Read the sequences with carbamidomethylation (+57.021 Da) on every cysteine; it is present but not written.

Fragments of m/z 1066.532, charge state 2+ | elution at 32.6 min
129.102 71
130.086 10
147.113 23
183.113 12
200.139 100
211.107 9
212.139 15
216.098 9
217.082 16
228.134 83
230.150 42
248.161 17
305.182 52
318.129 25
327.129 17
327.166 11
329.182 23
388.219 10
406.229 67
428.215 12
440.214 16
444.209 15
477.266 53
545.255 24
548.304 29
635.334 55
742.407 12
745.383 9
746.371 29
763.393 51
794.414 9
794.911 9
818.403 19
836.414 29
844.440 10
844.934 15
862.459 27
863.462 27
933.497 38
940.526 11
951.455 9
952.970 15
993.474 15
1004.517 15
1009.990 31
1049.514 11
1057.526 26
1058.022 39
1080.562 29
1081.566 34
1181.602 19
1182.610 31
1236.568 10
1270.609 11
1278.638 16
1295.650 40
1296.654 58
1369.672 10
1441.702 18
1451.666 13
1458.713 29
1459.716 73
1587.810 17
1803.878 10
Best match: NLTDTKYN(deam)TFAVQSAATGTK
How sure: 98%
Modifications: deamidation on N8 | Calculated monoisotopic mass: 2131.0433 Da | Matched intensity: 83% | Measured neutral mass: 2131.049 Da | Order taken from the database: N1-L2
Annotated peaks: 147.113 y_1; 248.161 y_2; 305.182 y_3; 406.229 y_4; 477.266 y_5; 548.304 y_6; 635.334 y_7; 763.393 y_8; 862.459 y_9; 933.497 y_10; 1080.562 y_11; 1181.602 y_12; 1296.654 y_13; 1459.716 y_14; 1587.810 y_15; 794.414 y_15++; 844.934 y_16++; 1803.878 y_17; 952.970 y_18++; 228.134 b_2; 329.182 b_3; 444.209 b_4; 545.255 b_5; 836.414 b_7; 951.455 b_8; 1270.609 b_11; 1369.672 b_12; 993.474 b_19++; 129.102 y_1-H2O; 130.086 y_1-NH3; 230.150 y_2-H2O; 388.219 y_4-H2O; 745.383 y_8-H2O; 746.371 y_8-NH3; 844.440 y_9-H2O; 1278.638 y_13-H2O; 1441.702 y_14-H2O; 211.107 b_2-NH3; 818.403 b_7-H2O; 200.139 a_2; 1057.526 precursor-H2O++; 1058.022 precursor-NH3++; 216.098 int QS; 217.082 int TD; 318.129 int TDT; 794.911 y_15++ M+1; 863.462 y_9 M+1; 1081.566 y_11 M+1

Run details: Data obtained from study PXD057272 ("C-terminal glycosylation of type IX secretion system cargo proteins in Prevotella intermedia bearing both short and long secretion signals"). This sample is of Prevotella intermedia ATCC 25611 = DSM 20706 origin. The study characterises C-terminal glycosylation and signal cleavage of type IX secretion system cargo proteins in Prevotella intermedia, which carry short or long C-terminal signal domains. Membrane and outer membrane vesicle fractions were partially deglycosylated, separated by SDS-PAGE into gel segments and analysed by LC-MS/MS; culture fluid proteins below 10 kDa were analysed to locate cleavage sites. Sample details: strain: ATCC 25611; medium: brain-heart infusion and tryptic soy broth with hemin, vitamin K and cysteine; time: 24 h growth. Enzyme used for proteolysis: trypsin. The mass spectrometer was Orbitrap Fusion Lumos.